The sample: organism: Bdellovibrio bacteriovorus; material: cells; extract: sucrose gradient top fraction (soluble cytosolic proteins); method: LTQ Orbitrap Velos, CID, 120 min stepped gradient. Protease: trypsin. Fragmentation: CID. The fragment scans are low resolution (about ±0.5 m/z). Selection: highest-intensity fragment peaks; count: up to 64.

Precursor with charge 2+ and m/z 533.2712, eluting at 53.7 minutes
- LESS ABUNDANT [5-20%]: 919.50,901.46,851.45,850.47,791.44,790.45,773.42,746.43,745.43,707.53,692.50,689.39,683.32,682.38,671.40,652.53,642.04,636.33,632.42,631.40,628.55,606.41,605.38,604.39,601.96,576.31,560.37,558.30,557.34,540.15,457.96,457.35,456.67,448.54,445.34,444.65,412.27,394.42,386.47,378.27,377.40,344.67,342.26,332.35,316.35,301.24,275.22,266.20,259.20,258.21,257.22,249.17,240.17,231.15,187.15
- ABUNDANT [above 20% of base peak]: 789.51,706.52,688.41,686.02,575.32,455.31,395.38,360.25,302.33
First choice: EFTLYHQK
Est. probability: 0.99
Formula: C50H72N12O14; Mass error: -1.2 ppm; Share of listed intensity explained: 46%; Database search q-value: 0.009; Observed mass: 1064.528 Da
Labelled peaks: 249.17: a2, 257.22: y2-H2O, 258.21: y2-NH3, 275.22: y2, 360.25: b3-H2O, 395.38: y6 2+, 412.27: y3, 557.34: y4-H2O, 558.30: y4-NH3, 575.32: y4, 576.31: y4 isotope, 636.33: b5-H2O, 671.40: y5-NH3, 688.41: y5, 689.39: y5 isotope, 773.42: b6-H2O, 789.51: y6, 790.45: y6 isotope, 901.46: b7-H2O